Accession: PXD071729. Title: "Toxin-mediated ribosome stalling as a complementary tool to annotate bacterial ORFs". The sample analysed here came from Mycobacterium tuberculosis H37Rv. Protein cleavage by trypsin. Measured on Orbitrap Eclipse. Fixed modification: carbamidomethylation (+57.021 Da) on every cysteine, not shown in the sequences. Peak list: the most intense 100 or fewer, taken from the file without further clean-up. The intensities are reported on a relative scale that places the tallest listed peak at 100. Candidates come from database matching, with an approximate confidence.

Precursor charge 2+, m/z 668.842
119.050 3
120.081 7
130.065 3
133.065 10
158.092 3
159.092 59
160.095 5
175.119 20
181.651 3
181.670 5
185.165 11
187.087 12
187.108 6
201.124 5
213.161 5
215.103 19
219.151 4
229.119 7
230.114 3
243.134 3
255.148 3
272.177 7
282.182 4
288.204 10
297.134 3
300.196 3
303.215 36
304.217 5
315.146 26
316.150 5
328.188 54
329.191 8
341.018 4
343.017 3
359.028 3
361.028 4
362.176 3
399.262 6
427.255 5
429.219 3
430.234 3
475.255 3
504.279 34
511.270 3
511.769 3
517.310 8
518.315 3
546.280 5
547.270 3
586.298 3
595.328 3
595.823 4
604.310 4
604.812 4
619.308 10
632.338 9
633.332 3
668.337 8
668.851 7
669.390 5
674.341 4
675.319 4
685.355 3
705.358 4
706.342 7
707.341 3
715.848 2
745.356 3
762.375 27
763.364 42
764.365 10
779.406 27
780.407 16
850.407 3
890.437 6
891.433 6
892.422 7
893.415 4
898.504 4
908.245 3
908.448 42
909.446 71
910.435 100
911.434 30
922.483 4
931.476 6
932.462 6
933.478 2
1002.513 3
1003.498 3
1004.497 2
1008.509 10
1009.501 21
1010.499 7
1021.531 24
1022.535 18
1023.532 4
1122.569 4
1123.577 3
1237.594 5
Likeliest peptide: VDLVFGSN(+0.98)SELR, 99%
Molecular formula: C58H93N15O21; Calculated monoisotopic mass: 1335.6670 Da; Intensity explained: 40%; Backbone bonds with an ion: 10 of 11; Organism: Mycobacterium tuberculosis; Precursor neutral mass: 1335.669 Da; Residues whose order the peaks leave open: S9-E10
Fragment ions: 120.081 imm(F), 158.092 y_1-NH3+, 175.119 y_1+, 187.108 a_2+, 215.103 b_2+, 288.204 y_2+, 300.196 a_3+, 328.188 b_3+, 329.191 b_3+ isotope, 399.262 a_4+, 427.255 b_4+, 475.255 int DLVF, 504.279 y_4+, 619.308 y_5+, 706.342 y_6+, 707.341 y_6+ isotope, 745.356 y_7-H2O+, 763.364 y_7+, 764.365 y_7+ isotope, 892.422 y_8-H2O+, 910.435 y_8+, 911.434 y_8+ isotope, 1009.501 y_9+, 1010.499 y_9+ isotope, 1122.569 y_10+, 1123.577 y_10+ isotope, 1237.594 y_11+